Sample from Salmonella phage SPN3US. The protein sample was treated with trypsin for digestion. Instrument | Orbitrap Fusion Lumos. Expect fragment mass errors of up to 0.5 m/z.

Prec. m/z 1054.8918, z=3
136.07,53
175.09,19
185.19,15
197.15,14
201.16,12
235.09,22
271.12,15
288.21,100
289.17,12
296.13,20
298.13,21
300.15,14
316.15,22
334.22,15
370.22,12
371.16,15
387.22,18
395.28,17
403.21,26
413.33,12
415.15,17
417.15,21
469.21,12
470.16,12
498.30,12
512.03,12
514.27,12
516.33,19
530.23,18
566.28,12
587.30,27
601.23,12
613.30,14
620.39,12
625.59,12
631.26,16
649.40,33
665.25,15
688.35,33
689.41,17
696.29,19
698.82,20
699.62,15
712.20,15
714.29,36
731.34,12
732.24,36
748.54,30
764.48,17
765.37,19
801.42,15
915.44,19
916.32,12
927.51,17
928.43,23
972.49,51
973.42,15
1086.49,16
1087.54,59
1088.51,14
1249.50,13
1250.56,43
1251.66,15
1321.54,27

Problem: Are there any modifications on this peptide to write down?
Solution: Nope.

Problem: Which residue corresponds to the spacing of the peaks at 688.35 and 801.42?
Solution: The spacing of 113.07 matches leucine or isoleucine (L/I), whose residue mass is 113.08.

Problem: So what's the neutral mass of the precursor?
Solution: Computed: 3161.654 Da. Method: (m/z − 1.00728) × 3.

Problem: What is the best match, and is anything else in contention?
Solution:
  LSDVDTTPVVVNGVVYALAYNGNLTALDLR | 0.99

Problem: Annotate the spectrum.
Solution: 136.07 Imm-Y, 175.09 y_1, 201.16 b_2, 271.12 y_2-17, 288.21 y_2, 298.13 b_3-18, 316.15 b_3, 387.22 a_4, 403.21 y_3, 415.15 b_4, 498.30 y_4-18, 516.33 y_4, 530.23 b_5, 587.30 y_5, 613.30 b_6-18, 631.26 b_6, 649.40 b_13^2, 688.35 y_6, 689.41 y_6 13C, 714.29 b_7-18, 732.24 b_7, 748.54 b_15^2, 801.42 y_7, 915.44 y_8, 916.32 y_8 13C, 928.43 b_9, 972.49 y_9, 973.42 y_9 13C, 1086.49 y_10, 1087.54 b_21-18^2, 1249.50 y_11

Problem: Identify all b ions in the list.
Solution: b2, b3, b4, b5, b6, b7, b9, b13 and b15.

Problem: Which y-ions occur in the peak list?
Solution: y1, y2, y3, y4, y5, y6, y7, y8, y9, y10 and y11.

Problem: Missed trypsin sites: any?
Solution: No, none.